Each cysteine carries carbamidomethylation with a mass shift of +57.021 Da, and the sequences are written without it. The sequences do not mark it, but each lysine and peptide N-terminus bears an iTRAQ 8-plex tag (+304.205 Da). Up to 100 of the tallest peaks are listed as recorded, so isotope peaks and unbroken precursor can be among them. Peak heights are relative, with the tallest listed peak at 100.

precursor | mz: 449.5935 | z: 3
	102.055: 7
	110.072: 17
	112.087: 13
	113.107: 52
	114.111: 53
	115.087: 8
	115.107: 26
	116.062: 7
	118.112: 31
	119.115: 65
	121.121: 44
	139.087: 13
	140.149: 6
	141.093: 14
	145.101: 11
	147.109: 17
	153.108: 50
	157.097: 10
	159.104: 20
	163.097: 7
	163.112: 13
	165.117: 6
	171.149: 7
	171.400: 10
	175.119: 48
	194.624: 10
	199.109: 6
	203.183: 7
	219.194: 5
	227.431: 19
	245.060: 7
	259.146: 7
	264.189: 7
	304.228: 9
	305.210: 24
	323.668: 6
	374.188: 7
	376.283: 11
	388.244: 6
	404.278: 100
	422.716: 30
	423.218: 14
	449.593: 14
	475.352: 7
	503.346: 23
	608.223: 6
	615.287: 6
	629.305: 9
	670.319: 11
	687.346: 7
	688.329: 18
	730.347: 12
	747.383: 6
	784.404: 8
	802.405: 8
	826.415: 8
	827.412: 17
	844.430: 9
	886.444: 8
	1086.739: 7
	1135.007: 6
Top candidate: VVPTEEGRR
Estimated confidence: 99%
Alternative assignments: none close
Calculated monoisotopic mass: 1345.7621 Da
Cleavages seen: 7 of 8
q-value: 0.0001
Peaks accounted for: 102.055 (imm(E)); 112.087 (imm(R-17)); 113.107 (reporter); 114.111 (reporter); 115.107 (reporter); 118.112 (reporter); 119.115 (reporter); 121.121 (reporter); 175.119 (y1); 194.624 (y3^2); 199.109 (PT internal); 259.146 (y4^2); 305.210 (whole tag); 323.668 (y5^2); 374.188 (y6^2); 376.283 (a1); 388.244 (y3); 404.278 (b1); 422.716 (y7^2); 423.218 (y7^2 13C); 449.593 (precursor^3); 475.352 (a2); 503.346 (b2); 629.305 (y5-17); 670.319 (PTEEGR internal); 730.347 (y6-17); 747.383 (y6); 826.415 (y7-18); 827.412 (y7-17); 844.430 (y7)

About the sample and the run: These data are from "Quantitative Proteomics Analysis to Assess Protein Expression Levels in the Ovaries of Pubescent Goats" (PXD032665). The sample was obtained from Capra hircus. The sample: strain: Anhui white goat; material: ovary; itraq mix: prepubertal and pubertal ovaries. Proteolysis: trypsin. Instrument | Q Exactive HF.